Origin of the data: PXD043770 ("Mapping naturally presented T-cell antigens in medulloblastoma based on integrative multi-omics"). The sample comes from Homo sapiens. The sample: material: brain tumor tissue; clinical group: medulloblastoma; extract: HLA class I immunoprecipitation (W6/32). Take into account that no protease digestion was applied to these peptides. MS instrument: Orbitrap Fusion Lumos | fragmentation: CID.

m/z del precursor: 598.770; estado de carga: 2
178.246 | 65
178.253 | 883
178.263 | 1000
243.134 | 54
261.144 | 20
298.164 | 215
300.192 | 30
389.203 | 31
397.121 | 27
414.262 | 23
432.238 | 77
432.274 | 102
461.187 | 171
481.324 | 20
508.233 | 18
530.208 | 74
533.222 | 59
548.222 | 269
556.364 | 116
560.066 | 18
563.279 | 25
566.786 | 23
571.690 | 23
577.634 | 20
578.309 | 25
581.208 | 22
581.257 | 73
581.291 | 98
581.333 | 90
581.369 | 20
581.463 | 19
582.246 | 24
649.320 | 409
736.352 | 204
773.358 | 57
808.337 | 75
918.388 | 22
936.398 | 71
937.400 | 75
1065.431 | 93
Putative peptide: TETESPYQEL [99%]
Elemental formula: C51H77N11O22 | Theoretical neutral mass: 1195.5245 Da | Cleavages seen: 5 of 9 | Taxon: Homo sapiens | Order not fixed by the main ion series: T1-E4, P6-Y7
Identified fragments:
178.246 | 65 ?
178.253 | 883 ?
178.263 | 1000 ?
243.134 | 54 y2-H2O
261.144 | 20 y2
298.164 | 215 ?
300.192 | 30 ?
389.203 | 31 y3
397.121 | 27 ?
414.262 | 23 ?
432.238 | 77 ?
432.274 | 102 ?
461.187 | 171 b4
481.324 | 20 ?
508.233 | 18 ?
530.208 | 74 b5-H2O
533.222 | 59 ?
548.222 | 269 b5
556.364 | 116 ?
560.066 | 18 ?
563.279 | 25 ?
566.786 | 23 ?
571.690 | 23 ?
577.634 | 20 ?
578.309 | 25 ?
581.208 | 22 ?
581.257 | 73 ?
581.291 | 98 ?
581.333 | 90 ?
581.369 | 20 ?
581.463 | 19 ?
582.246 | 24 ?
649.320 | 409 y5
736.352 | 204 y6
773.358 | 57 ?
808.337 | 75 b7
918.388 | 22 b8-H2O
936.398 | 71 b8
937.400 | 75 b8 M+1
1065.431 | 93 b9